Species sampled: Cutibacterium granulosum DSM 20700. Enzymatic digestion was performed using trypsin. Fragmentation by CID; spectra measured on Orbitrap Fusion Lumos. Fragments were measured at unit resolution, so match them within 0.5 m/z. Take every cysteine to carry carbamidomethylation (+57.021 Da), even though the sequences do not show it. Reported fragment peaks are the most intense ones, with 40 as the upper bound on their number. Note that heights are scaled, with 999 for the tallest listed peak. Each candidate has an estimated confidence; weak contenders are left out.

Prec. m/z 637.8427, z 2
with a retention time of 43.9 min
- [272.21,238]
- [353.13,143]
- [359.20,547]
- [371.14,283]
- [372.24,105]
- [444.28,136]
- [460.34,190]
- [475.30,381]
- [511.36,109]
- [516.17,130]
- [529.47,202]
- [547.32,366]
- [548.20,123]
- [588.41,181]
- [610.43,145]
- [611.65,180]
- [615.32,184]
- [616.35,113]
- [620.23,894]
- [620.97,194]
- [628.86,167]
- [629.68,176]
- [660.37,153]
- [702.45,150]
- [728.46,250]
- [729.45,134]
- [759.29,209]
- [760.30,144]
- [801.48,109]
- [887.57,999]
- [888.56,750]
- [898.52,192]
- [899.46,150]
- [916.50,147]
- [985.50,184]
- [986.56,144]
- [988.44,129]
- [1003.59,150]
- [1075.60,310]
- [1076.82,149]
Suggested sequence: AAMIEVISTSPR
How sure: 0.99
Formula: C54H95N15O18S
Calculated monoisotopic mass: 1273.6700 Da
Explained intensity: 42%
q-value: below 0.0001
Source protein: Histidinol-phosphate aminotransferase (hisC, U1F2A1)
Taxon: Cutibacterium granulosum
Measured neutral mass: 1273.671 Da
Stretches of unproven order: A1-I4, P11-R12
What each peak is:
* 272.21 = y(2)
* 359.20 = y(3)
* 460.34 = y(4)
* 547.32 = y(5)
* 660.37 = y(6)
* 888.56 = y(8)
* 516.17 = b(5)
* 615.32 = b(6)
* 728.46 = b(7)
* 916.50 = b(9)
* 1003.59 = b(10)
* 898.52 = b(9)-18
* 985.50 = b(10)-18
* 628.86 = parent-18^2+
* 548.20 = y(5) iso1
* 729.45 = b(7) iso1
* 986.56 = b(10)-18 iso1